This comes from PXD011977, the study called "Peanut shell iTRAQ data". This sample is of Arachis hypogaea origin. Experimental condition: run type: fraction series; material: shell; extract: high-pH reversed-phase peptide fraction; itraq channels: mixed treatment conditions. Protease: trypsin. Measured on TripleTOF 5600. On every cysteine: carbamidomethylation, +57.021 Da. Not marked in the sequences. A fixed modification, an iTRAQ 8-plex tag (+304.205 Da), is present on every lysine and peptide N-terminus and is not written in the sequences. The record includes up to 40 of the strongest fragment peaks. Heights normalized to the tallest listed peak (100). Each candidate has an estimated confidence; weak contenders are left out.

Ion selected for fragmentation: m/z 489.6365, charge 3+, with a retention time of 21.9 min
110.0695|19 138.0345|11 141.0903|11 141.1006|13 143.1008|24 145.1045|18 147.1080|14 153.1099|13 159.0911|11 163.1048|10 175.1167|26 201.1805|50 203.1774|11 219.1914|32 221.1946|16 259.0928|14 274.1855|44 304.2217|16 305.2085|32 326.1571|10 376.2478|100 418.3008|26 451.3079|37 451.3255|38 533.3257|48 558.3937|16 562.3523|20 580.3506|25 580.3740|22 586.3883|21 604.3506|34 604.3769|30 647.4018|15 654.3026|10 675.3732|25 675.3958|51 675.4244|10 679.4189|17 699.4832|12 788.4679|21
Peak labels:
ion	m/z
intact tag	305.2085
b1	418.3008
y1	451.3255
b2	533.3257
y2-H2O	562.3523
y2	580.3506
b3	604.3506
a4	647.4018
b4	675.3958
y3	679.4189
b5	788.4679
Proposed sequence: LDAALVEK [confident]
Molecular formula: C52[13C]14H115N15[15N]2O19 | Intensity explained: 34% | Bond coverage: 7 of 7 | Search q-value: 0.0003 | Neutral mass: 1465.888 Da | Stretches of unproven order: none